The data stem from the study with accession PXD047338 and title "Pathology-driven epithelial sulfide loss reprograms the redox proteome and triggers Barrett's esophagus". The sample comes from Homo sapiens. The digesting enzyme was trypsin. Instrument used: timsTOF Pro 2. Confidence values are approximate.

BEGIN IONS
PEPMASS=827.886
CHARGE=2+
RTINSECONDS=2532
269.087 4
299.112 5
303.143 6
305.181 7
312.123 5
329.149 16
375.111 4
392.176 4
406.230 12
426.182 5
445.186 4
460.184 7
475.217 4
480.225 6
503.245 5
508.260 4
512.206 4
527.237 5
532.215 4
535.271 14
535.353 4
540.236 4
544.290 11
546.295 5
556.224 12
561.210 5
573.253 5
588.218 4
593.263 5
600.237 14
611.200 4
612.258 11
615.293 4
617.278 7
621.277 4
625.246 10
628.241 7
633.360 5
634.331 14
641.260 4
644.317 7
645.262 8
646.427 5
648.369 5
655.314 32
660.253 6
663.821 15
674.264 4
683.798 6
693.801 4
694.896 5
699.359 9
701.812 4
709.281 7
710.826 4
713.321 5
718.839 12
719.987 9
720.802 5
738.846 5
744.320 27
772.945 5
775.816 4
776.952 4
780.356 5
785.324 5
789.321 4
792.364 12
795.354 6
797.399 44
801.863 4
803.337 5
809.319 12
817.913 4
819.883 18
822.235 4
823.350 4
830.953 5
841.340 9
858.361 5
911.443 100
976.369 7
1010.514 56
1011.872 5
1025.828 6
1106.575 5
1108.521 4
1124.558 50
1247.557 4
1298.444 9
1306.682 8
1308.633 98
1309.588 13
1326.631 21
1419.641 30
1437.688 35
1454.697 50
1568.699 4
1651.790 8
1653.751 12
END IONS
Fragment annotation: 305.181 = y3 +SAK, 406.230 = y4 +T, 535.271 = y5 +E, 634.331 = y6 +V, 797.399 = y7 +Y, 911.443 = y8 +N, 1010.514 = y9 +V, 1124.558 = y10 +N, 1326.631 = y11 +W(ox), 663.821 = y11++, 1454.697 = y12 +Q, 792.364 = y13++ +E, 329.149 = b3 +AEQ, 645.262 = b5 +W(ox)N, 744.320 = b6 +V, 858.361 = b7 +N, 1308.633 = y11-H2O, 1309.588 = y11-NH3, 655.314 = y11-NH3++, 1437.688 = y12-NH3, 718.839 = y12-H2O++, 312.123 = b3-NH3, 628.241 = b5-NH3, 841.340 = b7-NH3, 1419.641 = b12-H2O, 460.184 = EQW(ox) internal
Peptide matches:
1. AEQW(ox)NVNYVETSAK	90%
Modifications: oxidation on W4 | Molecular formula: C72H107N19O26 | Explained intensity: 62% | Cleavages seen: 11 of 13 | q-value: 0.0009 | Taxon: Homo sapiens | Measured neutral mass: 1653.757 Da | Residues whose order the peaks leave open: S12-K14